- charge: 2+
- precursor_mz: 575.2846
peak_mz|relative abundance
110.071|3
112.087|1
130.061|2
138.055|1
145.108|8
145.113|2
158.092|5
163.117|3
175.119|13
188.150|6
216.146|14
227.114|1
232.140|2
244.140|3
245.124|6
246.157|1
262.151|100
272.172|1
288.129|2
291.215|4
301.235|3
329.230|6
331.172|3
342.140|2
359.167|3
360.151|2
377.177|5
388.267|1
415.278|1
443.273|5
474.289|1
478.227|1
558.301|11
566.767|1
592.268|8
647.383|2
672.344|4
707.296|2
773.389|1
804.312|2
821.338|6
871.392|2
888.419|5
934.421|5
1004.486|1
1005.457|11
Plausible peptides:
1) (itraq4)-AINDNTN(deam)SR | 99%
Elemental formula: C42[13C]3H76N15[15N]O19 | Mass error: +0.2 ppm | Intensity explained: 84% | Cleavages seen: 8 of 8 | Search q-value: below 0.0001 | Organism: Mus musculus | Neutral mass: 1148.555 Da | Stretches of unproven order: none
Fragment assignments:
112.087: immonium R-NH3
145.108: cleaved tag
158.092: y1-NH3
175.119: y1
188.150: a1
216.146: b1
244.140: y2-H2O
245.124: y2-NH3
262.151: y2
301.235: a2
329.230: b2
359.167: y3-H2O
360.151: y3-NH3
377.177: y3
415.278: a3
443.273: b3
478.227: y4
558.301: b4
566.767: p-NH3 2+
592.268: y5
672.344: b5
707.296: y6
773.389: b6
804.312: y7-NH3
821.338: y7
871.392: b7-NH3
888.419: b7
934.421: y8

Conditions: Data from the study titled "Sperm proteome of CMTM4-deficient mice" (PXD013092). The sample originates from Mus musculus. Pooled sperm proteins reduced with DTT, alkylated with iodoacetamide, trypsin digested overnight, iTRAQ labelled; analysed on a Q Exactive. The sample: material: sperm; itraq mix: Cmtm4 knockout and wild type. Enzymatic digestion was performed using trypsin. Source instrument: Q Exactive.